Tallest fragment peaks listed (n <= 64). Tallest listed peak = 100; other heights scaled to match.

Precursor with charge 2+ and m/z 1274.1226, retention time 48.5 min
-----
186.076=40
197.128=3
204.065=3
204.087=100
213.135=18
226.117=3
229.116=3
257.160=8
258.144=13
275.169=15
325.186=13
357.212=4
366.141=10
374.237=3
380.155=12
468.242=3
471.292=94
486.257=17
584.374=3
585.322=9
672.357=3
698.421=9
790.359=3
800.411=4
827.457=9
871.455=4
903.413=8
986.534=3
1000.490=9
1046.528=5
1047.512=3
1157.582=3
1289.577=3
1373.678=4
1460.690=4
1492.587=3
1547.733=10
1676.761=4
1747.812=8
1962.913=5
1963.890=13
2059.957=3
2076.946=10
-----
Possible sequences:
1. LDKEVSQAESSDTC[Carbamidomethyl]AVENIPVQK: confident, 99%
Molecular formula: C105H175N29O42S
Theoretical neutral mass: 2546.2170 Da
Mass error: +5.4 ppm
Backbone bonds with an ion: 18 of 22
Protein: Uncharacterized protein (DPMN_145644, A0A9D4J1D9)
Location: 240-262
Organism: Dreissena polymorpha
Ions assigned:
-----
186.076=40 (unknown)
197.128=3 (int(PV))
204.065=3 (unknown)
204.087=100 (unknown)
213.135=18 (unknown)
226.117=3 (unknown)
229.116=3 (b2)
257.160=8 (y2-H2O)
258.144=13 (y2-NH3)
275.169=15 (y2)
325.186=13 (int(NIP))
357.212=4 (b3)
366.141=10 (unknown)
374.237=3 (y3)
380.155=12 (unknown)
468.242=3 (b4-H2O)
471.292=94 (y4)
486.257=17 (b4)
584.374=3 (y5)
585.322=9 (b5)
672.357=3 (b6)
698.421=9 (y6)
790.359=3 (unknown)
800.411=4 (b7)
827.457=9 (y7)
871.455=4 (b8)
903.413=8 (unknown)
986.534=3 (unknown)
1000.490=9 (b9)
1046.528=5 (unknown)
1047.512=3 (unknown)
1157.582=3 (y10)
1289.577=3 (b12)
1373.678=4 (y12)
1460.690=4 (y13)
1492.587=3 (unknown)
1547.733=10 (y14)
1676.761=4 (y15)
1747.812=8 (y16)
1962.913=5 (y18)
1963.890=13 (b18)
2059.957=3 (unknown)
2076.946=10 (b19)
-----

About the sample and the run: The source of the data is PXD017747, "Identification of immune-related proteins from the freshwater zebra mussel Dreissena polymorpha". The origin of the sample is Dreissena polymorpha. For digestion, trypsin was used. Instrument for these spectra: Q Exactive HF.